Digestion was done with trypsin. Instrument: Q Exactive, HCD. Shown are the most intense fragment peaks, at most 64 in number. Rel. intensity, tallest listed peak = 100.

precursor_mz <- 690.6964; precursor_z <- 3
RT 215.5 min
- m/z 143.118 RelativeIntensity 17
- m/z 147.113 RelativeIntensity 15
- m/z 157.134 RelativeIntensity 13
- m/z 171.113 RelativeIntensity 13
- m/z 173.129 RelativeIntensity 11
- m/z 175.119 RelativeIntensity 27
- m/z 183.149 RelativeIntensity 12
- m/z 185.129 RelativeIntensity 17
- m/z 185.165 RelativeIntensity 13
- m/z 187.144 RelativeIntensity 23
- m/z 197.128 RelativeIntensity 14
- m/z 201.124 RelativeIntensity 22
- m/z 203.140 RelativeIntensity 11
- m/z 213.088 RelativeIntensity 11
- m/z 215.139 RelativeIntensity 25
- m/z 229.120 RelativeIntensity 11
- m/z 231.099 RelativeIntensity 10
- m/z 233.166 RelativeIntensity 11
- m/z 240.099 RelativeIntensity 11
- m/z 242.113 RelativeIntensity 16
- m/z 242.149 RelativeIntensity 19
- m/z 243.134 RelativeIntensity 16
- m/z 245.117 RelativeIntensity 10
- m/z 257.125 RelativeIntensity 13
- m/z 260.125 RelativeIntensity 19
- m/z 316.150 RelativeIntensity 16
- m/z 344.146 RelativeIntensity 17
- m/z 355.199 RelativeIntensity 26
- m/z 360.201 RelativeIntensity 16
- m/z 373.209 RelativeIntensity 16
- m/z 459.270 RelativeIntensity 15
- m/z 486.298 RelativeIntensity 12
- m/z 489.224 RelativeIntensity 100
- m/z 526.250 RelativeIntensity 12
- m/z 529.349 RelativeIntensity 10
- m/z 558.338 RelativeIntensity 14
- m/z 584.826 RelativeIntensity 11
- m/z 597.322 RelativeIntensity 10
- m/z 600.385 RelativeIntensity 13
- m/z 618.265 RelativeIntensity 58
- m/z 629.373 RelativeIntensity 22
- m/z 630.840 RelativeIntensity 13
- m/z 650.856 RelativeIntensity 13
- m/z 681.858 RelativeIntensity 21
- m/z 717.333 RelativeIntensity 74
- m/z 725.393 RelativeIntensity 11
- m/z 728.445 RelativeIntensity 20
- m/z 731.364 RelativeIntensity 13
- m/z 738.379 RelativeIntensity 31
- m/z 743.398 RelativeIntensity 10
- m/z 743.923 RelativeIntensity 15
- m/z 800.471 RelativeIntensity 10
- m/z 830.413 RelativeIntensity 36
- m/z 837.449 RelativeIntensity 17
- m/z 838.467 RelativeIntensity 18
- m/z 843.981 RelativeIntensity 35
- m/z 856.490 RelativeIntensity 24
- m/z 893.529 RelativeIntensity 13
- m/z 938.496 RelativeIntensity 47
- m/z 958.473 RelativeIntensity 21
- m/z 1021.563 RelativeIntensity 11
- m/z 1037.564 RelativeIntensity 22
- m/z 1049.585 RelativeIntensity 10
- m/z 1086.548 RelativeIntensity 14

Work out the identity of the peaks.
m/z 175.12: y1
m/z 489.22: y4
m/z 245.12: y4(2+)
m/z 618.27: y5
m/z 717.33: y6
m/z 830.41: y7
m/z 958.47: y8
m/z 1086.55: y9
m/z 260.13: b3
m/z 373.21: b4
m/z 486.30: b5
m/z 743.40: b7
m/z 856.49: b8
m/z 242.11: b3-H2O
m/z 355.20: b4-H2O
m/z 597.32: b6-H2O
m/z 725.39: b7-H2O
m/z 838.47: b8-H2O
m/z 187.14: int. TL-CO
m/z 197.13: int. TL-H2O
m/z 201.12: int. VE-CO
m/z 215.14: int. TL
m/z 229.12: int. VE
m/z 242.15: int. QL
m/z 243.13: int. LE
m/z 257.13: int. QQ

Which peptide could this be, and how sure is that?
SATLLEQLQQQLVEPGC(+57.02)R
Match probability: 99%

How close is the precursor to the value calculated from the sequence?
By calculation the m/z is 690.6931, which means an error of +4.7 ppm.

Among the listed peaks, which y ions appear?
y1, y4, y5, y6, y7, y8 and y9.

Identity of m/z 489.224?
m/z 489.224 represents y4, namely the last 4 residues (PGCR), charge 1+.